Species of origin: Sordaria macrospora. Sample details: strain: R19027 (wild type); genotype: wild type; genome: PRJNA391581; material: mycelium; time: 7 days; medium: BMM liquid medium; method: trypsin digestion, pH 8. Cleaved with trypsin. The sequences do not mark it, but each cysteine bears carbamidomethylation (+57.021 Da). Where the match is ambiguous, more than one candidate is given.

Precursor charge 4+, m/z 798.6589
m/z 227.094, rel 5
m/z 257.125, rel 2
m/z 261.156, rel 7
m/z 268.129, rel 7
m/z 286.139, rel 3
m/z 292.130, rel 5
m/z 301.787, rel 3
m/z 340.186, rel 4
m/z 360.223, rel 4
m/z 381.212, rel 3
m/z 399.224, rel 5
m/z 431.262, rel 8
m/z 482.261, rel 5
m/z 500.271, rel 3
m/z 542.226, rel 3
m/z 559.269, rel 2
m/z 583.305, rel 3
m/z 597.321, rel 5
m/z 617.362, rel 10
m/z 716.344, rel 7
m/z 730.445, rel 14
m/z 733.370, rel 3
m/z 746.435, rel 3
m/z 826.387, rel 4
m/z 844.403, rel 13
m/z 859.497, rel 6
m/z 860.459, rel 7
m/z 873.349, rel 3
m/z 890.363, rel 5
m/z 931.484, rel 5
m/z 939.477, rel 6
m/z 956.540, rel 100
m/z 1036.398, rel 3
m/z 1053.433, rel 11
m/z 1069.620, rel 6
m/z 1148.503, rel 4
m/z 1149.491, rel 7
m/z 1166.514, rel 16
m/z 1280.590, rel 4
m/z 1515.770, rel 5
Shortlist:
#1 YSYQYQGYLIPSTITTDQLPELSVAVGGK (high, 90%)
Modified residues: none | Molecular formula: C146H223N33O47 | Calculated monoisotopic mass: 3190.6074 Da | Precursor mass error: -0.3 ppm | Bonds covered: 12 of 28 | Protein match: Peptidase A1 domain-containing protein (SMACR_07843, A0A8S8ZLD4) | Protein positions: 359-387
Matched peaks: 261.156 is y3 | 268.129 is PST-H2O internal | 286.139 is PST internal | 292.130 is YQ internal | 340.186 is LPE internal | 360.223 is y4 | 399.224 is IPST internal | 431.262 is y5 | 500.271 is PSTIT internal | 542.226 is b4 | 597.321 is PELSVA internal | 617.362 is y7 | 730.445 is y8 | 859.497 is y9 | 873.349 is b7-NH3 | 890.363 is b7 | 956.540 is y10 | 1036.398 is b8-NH3 | 1053.433 is b8 | 1069.620 is y11 | 1148.503 is b9-H2O | 1149.491 is b9-NH3 | 1166.514 is b9